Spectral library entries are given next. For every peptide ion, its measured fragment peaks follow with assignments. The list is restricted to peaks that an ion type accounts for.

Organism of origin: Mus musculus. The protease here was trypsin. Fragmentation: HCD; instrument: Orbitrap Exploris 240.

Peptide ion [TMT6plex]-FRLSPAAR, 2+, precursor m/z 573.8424
112.085 ... 5 = imm. R-17, 120.079 ... 7 = imm. F, 158.090 ... 7 = y1-17
175.116 ... 43 = y1, 414.240 ... 5 = y4, 516.304 ... 5 = b2-17
564.837 ... 5 = prec-18(2+), 565.329 ... 100 = prec-17(2+), 614.353 ... 11 = y6
629.386 ... 9 = b3-17, 716.417 ... 20 = b4-17, 884.502 ... 7 = b6-17
901.535 ... 4 = b6
Probability correct: 95%

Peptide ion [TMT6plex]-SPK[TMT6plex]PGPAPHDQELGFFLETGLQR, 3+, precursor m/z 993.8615
175.116 ... 48 = y1, 230.166 ... 100 = whole tag, 235.116 ... 33 = internal PH
289.203 ... 21 = a1, 317.197 ... 49 = b1, 386.254 ... 59 = b3(2+)
455.312 ... 19 = internal PK[TMT6plex], 463.290 ... 44 = b5(2+), 547.334 ... 84 = b7(2+)
574.324 ... 48 = y5, 664.387 ... 20 = b9(2+), 703.360 ... 20 = y6
721.900 ... 90 = b10(2+), 743.505 ... 23 = a3, 771.502 ... 58 = b3
777.469 ... 23 = internal PK[TMT6plex]PGPA, 785.929 ... 27 = b11(2+), 816.445 ... 29 = y7
850.451 ... 19 = b12(2+), 925.577 ... 18 = b5, 963.510 ... 36 = y8
1065.662 ... 39 = a7, 1093.657 ... 46 = b7, 1110.578 ... 23 = y9
1167.595 ... 100 = y10, 1280.678 ... 55 = y11, 1409.723 ... 20 = y12
1520.758 ... 22 = y13-17, 1537.772 ... 43 = y13, 1652.798 ... 31 = y14
1653.800 ... 36 = y14 13C, 1886.907 ... 18 = y16
Probability correct: 99%

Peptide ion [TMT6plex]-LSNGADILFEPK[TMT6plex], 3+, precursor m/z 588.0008
120.079 ... 25 = imm. F, 230.166 ... 16 = whole tag, 233.161 ... 3 = internal LF-28
237.164 ... 6 = y2(2+), 244.089 ... 1 = internal GAD, 249.119 ... 3 = internal FE-28
261.155 ... 2 = internal LF, 277.114 ... 3 = internal FE, 315.254 ... 2 = a1
343.249 ... 6 = b1, 376.269 ... 18 = y1, 430.279 ... 3 = b2
473.321 ... 63 = y2, 544.320 ... 4 = b3, 584.351 ... 6 = y3-18
601.340 ... 9 = b4, 602.363 ... 6 = y3, 644.382 ... 3 = a5
655.348 ... 3 = b5-17, 672.377 ... 7 = b5, 749.427 ... 12 = y4
769.397 ... 1 = b6-18, 770.375 ... 2 = b6-17, 787.401 ... 100 = b6
862.507 ... 2 = y5, 872.489 ... 2 = a7, 900.483 ... 22 = b7
985.572 ... 1 = a8, 1013.566 ... 9 = b8
Probability correct: 99%

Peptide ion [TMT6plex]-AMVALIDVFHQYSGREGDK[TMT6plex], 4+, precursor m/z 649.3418
110.070 ... 50 = imm. H, 120.079 ... 19 = imm. F, 229.115 ... 5 = internal ID
230.166 ... 21 = whole tag, 266.121 ... 6 = internal HQ, 285.130 ... 10 = internal FH
301.202 ... 8 = b1, 376.270 ... 20 = y1, 432.241 ... 22 = b2
469.231 ... 11 = y10(3+), 489.257 ... 6 = y7(2+), 503.313 ... 5 = a3
531.308 ... 41 = b3, 548.315 ... 8 = y3, 570.787 ... 27 = y8(2+)
574.349 ... 4 = a4, 602.343 ... 100 = b4, 625.812 ... 4 = y9-18(2+)
626.303 ... 11 = y9-17(2+), 634.815 ... 45 = y9(2+), 677.355 ... 6 = y4
687.430 ... 5 = a5, 703.342 ... 42 = y10(2+), 715.424 ... 65 = b5
776.875 ... 25 = y11(2+), 826.408 ... 10 = y12(2+), 828.507 ... 9 = b6
883.921 ... 18 = y13(2+), 940.462 ... 6 = y14(2+), 943.531 ... 53 = b7
1042.598 ... 9 = b8, 1123.540 ... 4 = y8-17, 1140.566 ... 5 = y8
1251.585 ... 5 = y9-17, 1268.621 ... 4 = y9
Probability correct: 99%

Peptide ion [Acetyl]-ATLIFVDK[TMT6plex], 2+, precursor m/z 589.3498
120.079 ... 52 = imm. F, 197.089 ... 32 = b2-18, 215.099 ... 57 = b2
230.166 ... 43 = whole tag, 300.187 ... 25 = a3, 310.171 ... 55 = b3-18
328.181 ... 55 = b3, 376.270 ... 90 = y1, 441.263 ... 11 = b4
491.295 ... 55 = y2, 737.426 ... 100 = y4, 850.510 ... 21 = y5
Probability correct: 98%

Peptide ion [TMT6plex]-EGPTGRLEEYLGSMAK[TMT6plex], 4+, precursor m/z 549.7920
136.074 ... 34 = imm. Y, 230.166 ... 22 = whole tag, 331.212 ... 4 = a1
359.207 ... 7 = b1, 376.270 ... 55 = y1, 414.225 ... 8 = b6(2+)
447.306 ... 93 = y2, 535.287 ... 16 = b8(2+), 578.344 ... 19 = y3
599.807 ... 100 = b9(2+), 614.326 ... 4 = b4, 665.374 ... 7 = y4
681.336 ... 56 = b10(2+), 704.382 ... 6 = y5-18, 722.393 ... 15 = y5
737.877 ... 12 = b11(2+), 766.387 ... 32 = b12(2+), 800.898 ... 19 = b13-18(2+)
809.902 ... 11 = b13(2+), 810.409 ... 14 = b6-17, 1181.586 ... 4 = b9-17
1198.601 ... 7 = b9
Probability correct: 99%